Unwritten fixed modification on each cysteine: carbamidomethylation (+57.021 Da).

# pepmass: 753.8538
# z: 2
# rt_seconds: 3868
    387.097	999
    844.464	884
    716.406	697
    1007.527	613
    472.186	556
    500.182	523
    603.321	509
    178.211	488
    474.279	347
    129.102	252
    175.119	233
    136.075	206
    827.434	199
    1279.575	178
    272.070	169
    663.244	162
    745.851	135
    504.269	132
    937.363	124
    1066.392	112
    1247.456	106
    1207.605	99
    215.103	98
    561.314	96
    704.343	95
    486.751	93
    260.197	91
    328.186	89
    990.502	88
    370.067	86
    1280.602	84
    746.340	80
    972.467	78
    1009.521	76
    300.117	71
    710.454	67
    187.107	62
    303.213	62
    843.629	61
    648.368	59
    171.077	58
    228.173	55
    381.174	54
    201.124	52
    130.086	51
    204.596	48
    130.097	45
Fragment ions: 387.10: b3, 844.46: y7, 716.41: y6, 1007.53: y8, 472.19: a4, 500.18: b4, 603.32: y5, 474.28: y4, 175.12: y1, 136.08: Imm-Y, 827.43: y7-NH3, 272.07: b2, 663.24: b5, 504.27: y8++, 990.50: y8-NH3, 370.07: b3-NH3, 303.21: y2
Sequence: CQ(-nh3)DLYQLEGNKR
Est. probability: 75%
Also possible: something else (confidence 25%)
Observed mass: 1505.693 Da

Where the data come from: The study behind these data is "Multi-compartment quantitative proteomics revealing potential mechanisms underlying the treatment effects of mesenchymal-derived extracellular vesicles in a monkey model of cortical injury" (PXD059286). Sample: Macaca mulatta. Sample details: material: depleted plasma; health: cortical injury of primary motor cortex; time: 14 days after injury (before second infusion). Enzyme: trypsin. Instrument and fragmentation method: Orbitrap Fusion Lumos, HCD.